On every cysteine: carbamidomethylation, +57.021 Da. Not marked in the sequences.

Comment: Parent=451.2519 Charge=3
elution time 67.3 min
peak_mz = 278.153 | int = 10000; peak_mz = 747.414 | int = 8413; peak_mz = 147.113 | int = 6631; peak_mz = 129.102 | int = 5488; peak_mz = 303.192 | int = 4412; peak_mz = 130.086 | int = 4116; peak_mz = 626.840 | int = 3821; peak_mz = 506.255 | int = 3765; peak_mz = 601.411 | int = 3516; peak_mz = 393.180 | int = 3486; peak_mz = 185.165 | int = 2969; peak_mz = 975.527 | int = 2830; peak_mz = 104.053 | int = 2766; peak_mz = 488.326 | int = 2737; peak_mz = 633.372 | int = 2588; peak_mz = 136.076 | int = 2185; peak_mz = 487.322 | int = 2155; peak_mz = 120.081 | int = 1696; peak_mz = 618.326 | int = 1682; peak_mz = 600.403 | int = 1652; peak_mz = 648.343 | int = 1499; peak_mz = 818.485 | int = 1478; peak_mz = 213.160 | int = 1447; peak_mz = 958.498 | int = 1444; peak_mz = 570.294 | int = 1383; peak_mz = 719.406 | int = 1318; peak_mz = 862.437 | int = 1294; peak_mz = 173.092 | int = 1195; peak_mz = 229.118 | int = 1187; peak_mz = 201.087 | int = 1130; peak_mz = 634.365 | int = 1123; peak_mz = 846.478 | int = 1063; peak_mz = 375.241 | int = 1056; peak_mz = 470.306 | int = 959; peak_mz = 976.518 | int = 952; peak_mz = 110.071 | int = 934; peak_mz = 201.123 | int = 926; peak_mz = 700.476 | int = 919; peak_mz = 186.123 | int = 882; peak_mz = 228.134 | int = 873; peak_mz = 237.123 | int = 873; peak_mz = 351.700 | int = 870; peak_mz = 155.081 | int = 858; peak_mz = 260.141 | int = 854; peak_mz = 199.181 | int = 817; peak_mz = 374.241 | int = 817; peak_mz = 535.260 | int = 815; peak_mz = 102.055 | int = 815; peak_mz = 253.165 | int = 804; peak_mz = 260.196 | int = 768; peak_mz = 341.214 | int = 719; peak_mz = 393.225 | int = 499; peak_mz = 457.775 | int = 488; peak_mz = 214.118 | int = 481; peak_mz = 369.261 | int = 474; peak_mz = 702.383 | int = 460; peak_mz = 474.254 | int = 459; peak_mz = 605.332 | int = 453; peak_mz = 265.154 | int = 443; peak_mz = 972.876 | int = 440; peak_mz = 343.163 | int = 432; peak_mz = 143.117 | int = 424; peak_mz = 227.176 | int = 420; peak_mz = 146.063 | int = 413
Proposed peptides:
#1 VLRTYNVLDMK	high, 99%
Modifications: none | Theoretical neutral mass: 1350.7330 Da | Precursor mass error: +0.7 ppm | Precursor neutral mass: 1350.734 Da | Order taken from the database: none
Fragment assignments:
peak_mz = 278.153 | int = 10000 | assignment = y2; peak_mz = 747.414 | int = 8413 | assignment = b6; peak_mz = 147.113 | int = 6631 | assignment = y1; peak_mz = 129.102 | int = 5488 | assignment = y1-H2O; peak_mz = 303.192 | int = 4412 | assignment = ?; peak_mz = 130.086 | int = 4116 | assignment = y1-NH3; peak_mz = 626.840 | int = 3821 | assignment = y10++; peak_mz = 506.255 | int = 3765 | assignment = ?; peak_mz = 601.411 | int = 3516 | assignment = ?; peak_mz = 393.180 | int = 3486 | assignment = y3; peak_mz = 185.165 | int = 2969 | assignment = a2; peak_mz = 975.527 | int = 2830 | assignment = ?; peak_mz = 104.053 | int = 2766 | assignment = immonium M; peak_mz = 488.326 | int = 2737 | assignment = ?; peak_mz = 633.372 | int = 2588 | assignment = b5; peak_mz = 136.076 | int = 2185 | assignment = immonium Y; peak_mz = 487.322 | int = 2155 | assignment = ?; peak_mz = 120.081 | int = 1696 | assignment = ?; peak_mz = 618.326 | int = 1682 | assignment = y10-NH3++; peak_mz = 600.403 | int = 1652 | assignment = ?; peak_mz = 648.343 | int = 1499 | assignment = ?; peak_mz = 818.485 | int = 1478 | assignment = a7; peak_mz = 213.160 | int = 1447 | assignment = b2; peak_mz = 958.498 | int = 1444 | assignment = ?; peak_mz = 570.294 | int = 1383 | assignment = y9++; peak_mz = 719.406 | int = 1318 | assignment = ?; peak_mz = 862.437 | int = 1294 | assignment = ?; peak_mz = 173.092 | int = 1195 | assignment = ?; peak_mz = 229.118 | int = 1187 | assignment = internal LD; peak_mz = 201.087 | int = 1130 | assignment = ?; peak_mz = 634.365 | int = 1123 | assignment = ?; peak_mz = 846.478 | int = 1063 | assignment = b7; peak_mz = 375.241 | int = 1056 | assignment = ?; peak_mz = 470.306 | int = 959 | assignment = b4; peak_mz = 976.518 | int = 952 | assignment = ?; peak_mz = 110.071 | int = 934 | assignment = ?; peak_mz = 201.123 | int = 926 | assignment = internal LD-CO; peak_mz = 700.476 | int = 919 | assignment = ?; peak_mz = 186.123 | int = 882 | assignment = internal NV-CO; peak_mz = 228.134 | int = 873 | assignment = ?; peak_mz = 237.123 | int = 873 | assignment = ?; peak_mz = 351.700 | int = 870 | assignment = ?; peak_mz = 155.081 | int = 858 | assignment = ?; peak_mz = 260.141 | int = 854 | assignment = y2-H2O; peak_mz = 199.181 | int = 817 | assignment = ?; peak_mz = 374.241 | int = 817 | assignment = ?; peak_mz = 535.260 | int = 815 | assignment = internal RTYN; peak_mz = 102.055 | int = 815 | assignment = ?; peak_mz = 253.165 | int = 804 | assignment = ?; peak_mz = 260.196 | int = 768 | assignment = ?; peak_mz = 341.214 | int = 719 | assignment = ?; peak_mz = 393.225 | int = 499 | assignment = ?; peak_mz = 457.775 | int = 488 | assignment = ?; peak_mz = 214.118 | int = 481 | assignment = internal NV; peak_mz = 369.261 | int = 474 | assignment = b3; peak_mz = 702.383 | int = 460 | assignment = ?; peak_mz = 474.254 | int = 459 | assignment = ?; peak_mz = 605.332 | int = 453 | assignment = y5; peak_mz = 265.154 | int = 443 | assignment = ?; peak_mz = 972.876 | int = 440 | assignment = ?; peak_mz = 343.163 | int = 432 | assignment = ?; peak_mz = 143.117 | int = 424 | assignment = ?; peak_mz = 227.176 | int = 420 | assignment = ?; peak_mz = 146.063 | int = 413 | assignment = ?

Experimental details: Taxonomy: Homo sapiens. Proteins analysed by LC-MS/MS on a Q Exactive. Sample conditions: method: Q Exactive, LC-MS/MS. The protease here was trypsin. Fragmentation = HCD.